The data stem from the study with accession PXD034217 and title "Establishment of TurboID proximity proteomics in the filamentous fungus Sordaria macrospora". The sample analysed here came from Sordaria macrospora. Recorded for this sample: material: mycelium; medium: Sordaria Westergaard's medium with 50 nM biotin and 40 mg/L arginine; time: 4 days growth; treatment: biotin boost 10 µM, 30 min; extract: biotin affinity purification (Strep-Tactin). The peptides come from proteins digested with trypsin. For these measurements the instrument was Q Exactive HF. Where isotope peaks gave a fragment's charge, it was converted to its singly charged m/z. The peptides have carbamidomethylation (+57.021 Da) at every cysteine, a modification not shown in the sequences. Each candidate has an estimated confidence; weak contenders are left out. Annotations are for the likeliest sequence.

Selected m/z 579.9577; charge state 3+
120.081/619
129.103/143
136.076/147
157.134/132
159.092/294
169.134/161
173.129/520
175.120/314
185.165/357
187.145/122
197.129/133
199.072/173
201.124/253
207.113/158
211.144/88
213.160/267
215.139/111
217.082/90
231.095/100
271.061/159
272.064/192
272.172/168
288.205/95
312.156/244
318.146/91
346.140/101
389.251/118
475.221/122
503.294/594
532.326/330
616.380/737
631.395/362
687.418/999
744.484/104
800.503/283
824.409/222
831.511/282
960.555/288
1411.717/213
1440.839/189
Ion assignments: 175.120 y1 +R, 288.205 y2 +I, 389.251 y3 +T, 503.294 y4 +N, 616.380 y5 +I, 687.418 y6 +A, 800.503 y7 +L, 217.082 b2 +(+42.01)-SS, 199.072 b2-18, 346.140 b3-18, 187.145 internal-TI-28, 197.129 internal-TI-18, 215.139 internal-TI, 120.081 F immonium
Putative peptide: (+42.01)-SSFTETDQLAINTIR
Estimated probability: 0.99
Molecular formula: C74H120N20O28 | Precursor error: -3.9 ppm | Organism: Sordaria macrospora | Precursor neutral mass: 1736.851 Da